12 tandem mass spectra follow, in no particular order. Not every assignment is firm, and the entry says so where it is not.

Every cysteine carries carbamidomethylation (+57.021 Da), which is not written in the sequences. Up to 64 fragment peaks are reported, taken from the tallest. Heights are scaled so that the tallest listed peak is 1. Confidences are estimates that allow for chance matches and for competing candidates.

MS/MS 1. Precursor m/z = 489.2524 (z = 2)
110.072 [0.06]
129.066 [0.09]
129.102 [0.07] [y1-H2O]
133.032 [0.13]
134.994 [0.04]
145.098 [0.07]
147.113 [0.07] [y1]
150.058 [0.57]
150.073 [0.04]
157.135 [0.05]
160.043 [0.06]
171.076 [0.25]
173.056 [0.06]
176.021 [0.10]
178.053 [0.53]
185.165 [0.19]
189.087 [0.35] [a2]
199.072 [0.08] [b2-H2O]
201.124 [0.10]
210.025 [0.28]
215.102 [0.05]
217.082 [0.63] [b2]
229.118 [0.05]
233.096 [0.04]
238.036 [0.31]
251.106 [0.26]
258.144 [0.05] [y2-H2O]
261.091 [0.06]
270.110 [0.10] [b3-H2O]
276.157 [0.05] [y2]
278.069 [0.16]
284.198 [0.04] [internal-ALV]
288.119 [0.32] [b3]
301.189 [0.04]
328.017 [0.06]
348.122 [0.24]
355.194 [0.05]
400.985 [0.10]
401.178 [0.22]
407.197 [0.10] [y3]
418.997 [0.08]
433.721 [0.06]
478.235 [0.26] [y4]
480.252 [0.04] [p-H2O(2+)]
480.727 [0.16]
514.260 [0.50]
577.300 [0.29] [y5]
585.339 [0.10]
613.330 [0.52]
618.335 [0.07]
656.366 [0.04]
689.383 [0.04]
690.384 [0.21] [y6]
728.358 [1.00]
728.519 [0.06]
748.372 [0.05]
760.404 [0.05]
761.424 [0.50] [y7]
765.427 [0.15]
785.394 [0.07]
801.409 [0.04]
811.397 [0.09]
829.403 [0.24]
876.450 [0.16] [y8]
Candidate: TDALVAMEK
P(correct): 99%
Cleavages seen: 8 of 8; Protein's organism: Homo sapiens; Observed mass: 976.490 Da

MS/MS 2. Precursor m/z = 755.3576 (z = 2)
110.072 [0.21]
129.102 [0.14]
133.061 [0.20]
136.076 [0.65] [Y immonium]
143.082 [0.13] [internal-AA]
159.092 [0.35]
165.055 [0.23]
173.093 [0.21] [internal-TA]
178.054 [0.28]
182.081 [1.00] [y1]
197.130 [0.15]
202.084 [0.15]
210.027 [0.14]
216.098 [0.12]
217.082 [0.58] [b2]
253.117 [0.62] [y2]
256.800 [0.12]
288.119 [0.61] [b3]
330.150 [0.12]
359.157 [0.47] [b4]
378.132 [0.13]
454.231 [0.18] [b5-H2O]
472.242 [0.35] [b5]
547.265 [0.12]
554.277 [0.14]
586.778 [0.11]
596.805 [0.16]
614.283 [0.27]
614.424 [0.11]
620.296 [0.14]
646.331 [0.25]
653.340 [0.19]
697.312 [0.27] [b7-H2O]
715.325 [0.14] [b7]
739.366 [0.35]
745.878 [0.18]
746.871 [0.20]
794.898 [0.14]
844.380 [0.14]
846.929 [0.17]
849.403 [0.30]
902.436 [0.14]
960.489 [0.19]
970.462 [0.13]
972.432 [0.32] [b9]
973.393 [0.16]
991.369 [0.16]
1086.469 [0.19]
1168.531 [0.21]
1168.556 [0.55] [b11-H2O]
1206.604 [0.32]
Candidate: SEAALDQEQITAAY
P(correct): 99%
Cleavages seen: 8 of 13; Protein's organism: Homo sapiens; Observed mass: 1508.701 Da

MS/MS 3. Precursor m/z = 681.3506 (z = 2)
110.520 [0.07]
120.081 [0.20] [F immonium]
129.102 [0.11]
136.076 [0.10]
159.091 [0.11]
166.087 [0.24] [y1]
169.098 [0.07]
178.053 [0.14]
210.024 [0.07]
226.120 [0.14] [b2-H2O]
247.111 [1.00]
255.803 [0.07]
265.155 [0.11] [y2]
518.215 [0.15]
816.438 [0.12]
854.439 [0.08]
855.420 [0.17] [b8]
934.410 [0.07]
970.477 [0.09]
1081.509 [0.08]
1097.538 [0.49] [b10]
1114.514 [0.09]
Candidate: DKPVTGEQIEVF
P(correct): 85%
Alternatives: another sequence or form (15%)
Cleavages seen: 3 of 11; Protein's organism: Homo sapiens; Observed mass: 1360.687 Da

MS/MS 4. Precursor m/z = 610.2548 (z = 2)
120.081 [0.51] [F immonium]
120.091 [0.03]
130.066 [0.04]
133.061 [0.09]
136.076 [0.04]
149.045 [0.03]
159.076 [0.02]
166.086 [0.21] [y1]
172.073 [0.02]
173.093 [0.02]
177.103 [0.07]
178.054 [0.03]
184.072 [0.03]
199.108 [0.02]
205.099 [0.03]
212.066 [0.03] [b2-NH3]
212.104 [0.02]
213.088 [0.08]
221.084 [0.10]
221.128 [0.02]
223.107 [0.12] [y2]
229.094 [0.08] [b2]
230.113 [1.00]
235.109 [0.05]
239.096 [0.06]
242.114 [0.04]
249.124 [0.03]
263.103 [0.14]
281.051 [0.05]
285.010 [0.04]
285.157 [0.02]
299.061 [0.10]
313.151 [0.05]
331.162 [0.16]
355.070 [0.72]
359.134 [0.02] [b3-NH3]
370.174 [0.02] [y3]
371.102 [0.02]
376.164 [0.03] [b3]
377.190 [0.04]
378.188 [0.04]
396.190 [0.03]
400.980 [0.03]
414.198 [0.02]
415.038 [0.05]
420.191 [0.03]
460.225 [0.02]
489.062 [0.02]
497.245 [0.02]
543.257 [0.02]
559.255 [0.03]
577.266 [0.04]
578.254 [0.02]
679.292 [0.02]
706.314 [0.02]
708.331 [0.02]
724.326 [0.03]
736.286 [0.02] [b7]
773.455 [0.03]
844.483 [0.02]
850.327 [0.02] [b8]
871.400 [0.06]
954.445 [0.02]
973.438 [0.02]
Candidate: NNFSDTGNFGF
P(correct): 85%
Alternatives: another sequence or form (15%)
Cleavages seen: 6 of 10; Protein's organism: Homo sapiens; Observed mass: 1218.495 Da

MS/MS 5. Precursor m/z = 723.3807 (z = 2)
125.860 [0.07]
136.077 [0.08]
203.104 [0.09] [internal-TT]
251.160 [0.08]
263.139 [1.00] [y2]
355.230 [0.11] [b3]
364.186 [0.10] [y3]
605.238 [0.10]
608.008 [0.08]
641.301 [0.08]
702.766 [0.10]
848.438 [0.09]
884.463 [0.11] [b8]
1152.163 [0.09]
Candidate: QLLAEESLPTTPF
P(correct): 80%
Alternatives: another sequence or form (20%)
Observed mass: 1444.747 Da

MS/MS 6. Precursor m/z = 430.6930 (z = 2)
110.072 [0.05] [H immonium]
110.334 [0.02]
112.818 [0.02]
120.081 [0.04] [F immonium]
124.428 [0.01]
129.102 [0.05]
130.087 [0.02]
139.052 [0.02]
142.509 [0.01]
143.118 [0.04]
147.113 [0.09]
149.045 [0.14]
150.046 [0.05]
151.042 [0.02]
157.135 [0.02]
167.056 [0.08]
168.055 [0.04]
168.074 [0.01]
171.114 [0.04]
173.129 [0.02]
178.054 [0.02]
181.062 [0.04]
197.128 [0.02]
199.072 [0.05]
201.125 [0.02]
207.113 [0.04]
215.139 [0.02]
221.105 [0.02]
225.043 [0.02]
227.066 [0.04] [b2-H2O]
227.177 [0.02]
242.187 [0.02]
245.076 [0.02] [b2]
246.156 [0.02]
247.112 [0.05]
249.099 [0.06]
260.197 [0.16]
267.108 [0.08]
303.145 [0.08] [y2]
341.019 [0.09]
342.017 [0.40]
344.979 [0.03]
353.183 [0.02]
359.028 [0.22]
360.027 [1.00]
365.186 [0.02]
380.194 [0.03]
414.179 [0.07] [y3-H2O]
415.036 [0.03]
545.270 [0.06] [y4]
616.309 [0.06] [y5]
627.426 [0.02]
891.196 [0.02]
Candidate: EDAIEHF
P(correct): 35%
Alternatives: another sequence or form (65%)
Observed mass: 859.371 Da

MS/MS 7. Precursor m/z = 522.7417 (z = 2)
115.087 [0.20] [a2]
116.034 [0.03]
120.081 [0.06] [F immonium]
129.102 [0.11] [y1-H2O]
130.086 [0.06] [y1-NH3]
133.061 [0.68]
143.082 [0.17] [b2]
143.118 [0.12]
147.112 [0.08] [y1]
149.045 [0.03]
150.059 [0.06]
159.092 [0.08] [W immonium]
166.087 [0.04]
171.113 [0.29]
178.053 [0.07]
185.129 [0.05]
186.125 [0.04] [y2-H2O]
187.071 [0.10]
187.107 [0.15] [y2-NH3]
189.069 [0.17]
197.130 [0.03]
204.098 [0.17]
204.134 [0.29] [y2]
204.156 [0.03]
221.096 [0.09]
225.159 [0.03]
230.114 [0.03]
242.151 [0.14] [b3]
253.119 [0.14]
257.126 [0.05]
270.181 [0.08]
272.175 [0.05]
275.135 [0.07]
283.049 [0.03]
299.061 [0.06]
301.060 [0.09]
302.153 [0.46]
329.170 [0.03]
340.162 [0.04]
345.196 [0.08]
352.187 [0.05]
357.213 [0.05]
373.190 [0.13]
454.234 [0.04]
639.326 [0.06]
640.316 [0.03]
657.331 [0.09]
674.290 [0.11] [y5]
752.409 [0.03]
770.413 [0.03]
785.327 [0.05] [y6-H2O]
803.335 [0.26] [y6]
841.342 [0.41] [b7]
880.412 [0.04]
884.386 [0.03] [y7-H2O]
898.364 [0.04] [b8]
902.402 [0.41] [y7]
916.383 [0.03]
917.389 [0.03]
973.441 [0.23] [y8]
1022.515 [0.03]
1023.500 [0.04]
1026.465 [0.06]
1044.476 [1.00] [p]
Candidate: AAVEWFDGK and a sodium ion in place of a proton (+21.982 Da), position not fixed by the fragments
P(correct): 90%
Protein's organism: Homo sapiens; Observed mass: 1043.469 Da

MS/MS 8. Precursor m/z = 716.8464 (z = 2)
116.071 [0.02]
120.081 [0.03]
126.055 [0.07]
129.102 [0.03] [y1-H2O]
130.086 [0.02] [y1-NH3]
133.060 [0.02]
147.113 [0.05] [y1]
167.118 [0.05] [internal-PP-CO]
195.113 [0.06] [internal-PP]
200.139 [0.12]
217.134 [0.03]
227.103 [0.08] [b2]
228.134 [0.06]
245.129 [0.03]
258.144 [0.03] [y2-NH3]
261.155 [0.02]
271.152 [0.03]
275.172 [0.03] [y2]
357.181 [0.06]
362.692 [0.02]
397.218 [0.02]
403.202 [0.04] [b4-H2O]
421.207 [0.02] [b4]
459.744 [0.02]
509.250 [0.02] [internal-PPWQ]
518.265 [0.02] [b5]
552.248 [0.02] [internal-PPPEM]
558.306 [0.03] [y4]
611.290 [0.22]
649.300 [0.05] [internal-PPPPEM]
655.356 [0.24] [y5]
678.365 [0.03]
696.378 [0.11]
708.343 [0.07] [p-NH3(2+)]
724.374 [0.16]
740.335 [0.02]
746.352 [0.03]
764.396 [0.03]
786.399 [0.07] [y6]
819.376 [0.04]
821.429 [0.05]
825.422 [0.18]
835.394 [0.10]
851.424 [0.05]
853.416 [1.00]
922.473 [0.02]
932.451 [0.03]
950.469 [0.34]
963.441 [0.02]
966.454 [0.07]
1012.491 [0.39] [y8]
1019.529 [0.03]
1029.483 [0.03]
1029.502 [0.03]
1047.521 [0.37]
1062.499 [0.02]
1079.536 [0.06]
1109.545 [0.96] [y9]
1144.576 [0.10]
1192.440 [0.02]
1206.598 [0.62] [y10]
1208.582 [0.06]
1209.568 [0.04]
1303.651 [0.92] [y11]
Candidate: EPPPPEMPPWQK
P(correct): 90%
Cleavages seen: 10 of 11; Observed mass: 1431.678 Da

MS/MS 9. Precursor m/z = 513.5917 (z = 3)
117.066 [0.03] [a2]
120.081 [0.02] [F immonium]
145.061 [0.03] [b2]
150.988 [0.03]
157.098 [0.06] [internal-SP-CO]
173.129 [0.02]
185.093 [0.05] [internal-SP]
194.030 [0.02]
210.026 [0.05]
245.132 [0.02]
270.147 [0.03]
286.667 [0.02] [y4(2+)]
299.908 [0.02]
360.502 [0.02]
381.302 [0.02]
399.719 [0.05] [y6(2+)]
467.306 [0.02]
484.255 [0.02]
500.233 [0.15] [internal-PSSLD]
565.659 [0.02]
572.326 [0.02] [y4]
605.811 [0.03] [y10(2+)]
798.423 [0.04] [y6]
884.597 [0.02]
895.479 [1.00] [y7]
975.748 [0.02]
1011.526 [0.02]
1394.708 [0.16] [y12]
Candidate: GSPSSLDPPEHLFR
P(correct): 90%
Cleavages seen: 5 of 13; Protein's organism: Homo sapiens; Observed mass: 1537.753 Da

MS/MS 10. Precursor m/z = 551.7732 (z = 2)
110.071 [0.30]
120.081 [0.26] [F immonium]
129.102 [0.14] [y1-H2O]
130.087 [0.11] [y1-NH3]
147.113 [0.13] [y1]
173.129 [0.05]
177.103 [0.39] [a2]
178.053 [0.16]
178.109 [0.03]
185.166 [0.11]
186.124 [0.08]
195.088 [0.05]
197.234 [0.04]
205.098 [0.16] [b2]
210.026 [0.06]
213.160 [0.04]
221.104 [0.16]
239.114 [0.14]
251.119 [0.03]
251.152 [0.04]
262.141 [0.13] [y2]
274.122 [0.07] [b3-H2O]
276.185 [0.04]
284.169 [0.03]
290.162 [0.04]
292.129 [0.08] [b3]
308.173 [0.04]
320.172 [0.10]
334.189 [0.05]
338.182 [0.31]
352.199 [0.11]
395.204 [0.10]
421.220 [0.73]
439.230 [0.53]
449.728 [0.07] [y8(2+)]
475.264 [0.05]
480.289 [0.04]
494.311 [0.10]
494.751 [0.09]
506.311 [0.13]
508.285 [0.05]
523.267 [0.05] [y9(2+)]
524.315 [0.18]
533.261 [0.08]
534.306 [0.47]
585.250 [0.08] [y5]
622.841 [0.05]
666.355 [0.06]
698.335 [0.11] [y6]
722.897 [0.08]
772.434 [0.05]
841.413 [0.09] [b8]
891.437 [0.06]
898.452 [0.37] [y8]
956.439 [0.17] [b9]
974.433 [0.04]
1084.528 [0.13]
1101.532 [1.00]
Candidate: GFSLLATEDK plus a sodium ion in place of a proton (+21.982 Da), site not determined
P(correct): 90%
Protein's organism: Homo sapiens; Observed mass: 1101.532 Da

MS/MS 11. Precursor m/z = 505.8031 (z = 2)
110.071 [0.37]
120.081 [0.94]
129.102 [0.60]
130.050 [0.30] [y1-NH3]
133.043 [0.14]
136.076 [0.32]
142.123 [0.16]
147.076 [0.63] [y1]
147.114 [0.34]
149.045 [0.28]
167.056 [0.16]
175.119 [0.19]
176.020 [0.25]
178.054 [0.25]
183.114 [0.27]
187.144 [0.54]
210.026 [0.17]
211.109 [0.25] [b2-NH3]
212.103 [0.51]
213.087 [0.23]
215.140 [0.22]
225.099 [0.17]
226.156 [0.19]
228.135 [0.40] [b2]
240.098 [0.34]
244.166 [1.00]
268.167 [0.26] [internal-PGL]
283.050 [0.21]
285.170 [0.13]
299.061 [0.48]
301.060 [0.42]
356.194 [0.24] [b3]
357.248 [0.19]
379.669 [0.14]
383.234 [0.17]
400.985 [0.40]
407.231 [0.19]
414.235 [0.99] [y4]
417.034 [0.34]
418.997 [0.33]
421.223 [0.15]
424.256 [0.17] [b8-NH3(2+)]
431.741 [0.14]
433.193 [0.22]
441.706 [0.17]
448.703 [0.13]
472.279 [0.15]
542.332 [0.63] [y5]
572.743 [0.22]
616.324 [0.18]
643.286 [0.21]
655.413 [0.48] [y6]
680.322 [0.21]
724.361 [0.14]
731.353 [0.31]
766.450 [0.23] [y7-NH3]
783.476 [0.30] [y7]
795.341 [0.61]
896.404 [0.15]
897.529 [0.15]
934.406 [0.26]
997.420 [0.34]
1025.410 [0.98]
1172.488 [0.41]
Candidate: LNQLKPGLQ
P(correct): 99%
Cleavages seen: 5 of 8; Protein's organism: Homo sapiens; Observed mass: 1009.592 Da

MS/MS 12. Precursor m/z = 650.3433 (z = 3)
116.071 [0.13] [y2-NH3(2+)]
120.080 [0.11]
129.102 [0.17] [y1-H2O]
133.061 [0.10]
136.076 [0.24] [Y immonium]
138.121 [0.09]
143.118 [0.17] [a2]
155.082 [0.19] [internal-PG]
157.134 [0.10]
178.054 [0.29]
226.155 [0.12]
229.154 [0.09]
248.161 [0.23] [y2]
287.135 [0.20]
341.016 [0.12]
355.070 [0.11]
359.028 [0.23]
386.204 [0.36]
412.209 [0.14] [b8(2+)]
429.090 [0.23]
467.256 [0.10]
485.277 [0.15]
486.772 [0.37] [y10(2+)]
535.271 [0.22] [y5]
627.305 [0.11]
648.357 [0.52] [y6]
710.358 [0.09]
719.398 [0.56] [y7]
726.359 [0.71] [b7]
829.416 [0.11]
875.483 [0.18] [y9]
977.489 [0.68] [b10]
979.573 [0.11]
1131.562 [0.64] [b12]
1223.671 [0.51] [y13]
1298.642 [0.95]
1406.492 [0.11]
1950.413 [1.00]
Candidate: VAGTHPYPPGPGVALTADTK
P(correct): 90%
Cleavages seen: 9 of 19; Protein's organism: Homo sapiens; Observed mass: 1948.008 Da

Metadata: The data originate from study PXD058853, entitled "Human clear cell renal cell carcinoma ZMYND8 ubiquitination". Taxon: Homo sapiens. The proteins were cleaved with trypsin. Run on LTQ Orbitrap Elite. Fragments with a clear isotope pattern were recalculated as singly charged ions.